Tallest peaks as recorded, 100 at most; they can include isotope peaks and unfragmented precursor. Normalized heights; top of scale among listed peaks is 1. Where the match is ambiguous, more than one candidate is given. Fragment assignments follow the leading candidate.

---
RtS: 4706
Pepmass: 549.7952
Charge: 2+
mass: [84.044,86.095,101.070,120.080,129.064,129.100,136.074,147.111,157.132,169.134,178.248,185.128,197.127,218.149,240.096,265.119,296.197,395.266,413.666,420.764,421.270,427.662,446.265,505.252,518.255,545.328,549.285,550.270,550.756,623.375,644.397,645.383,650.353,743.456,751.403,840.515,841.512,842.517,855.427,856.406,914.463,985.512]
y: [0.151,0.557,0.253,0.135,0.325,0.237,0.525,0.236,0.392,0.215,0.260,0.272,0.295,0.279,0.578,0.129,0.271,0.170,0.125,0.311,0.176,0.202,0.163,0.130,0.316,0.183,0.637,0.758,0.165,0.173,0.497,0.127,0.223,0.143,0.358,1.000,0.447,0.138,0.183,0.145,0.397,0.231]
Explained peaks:
84.044: immonium E-H2O
86.095: immonium L/I
101.070: immonium Q
120.080: immonium F
136.074: immonium Y
147.111: y1
157.132: a2
185.128: b2
650.353: y5
751.403: y6
914.463: y7
985.512: y8
Possible peptides:
#1 LAYTFEVQK [0.99]
PTMs: none
Chemical formula: C52H79N11O15
Calculated mass: 1097.5757 Da
Precursor error: +0.1 ppm
Explained intensity: 30%
Bonds covered: 5 of 8
Stretches of unproven order: F5-Q8

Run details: Proteins were cut into peptides with trypsin. Spectra were acquired by HCD fragmentation.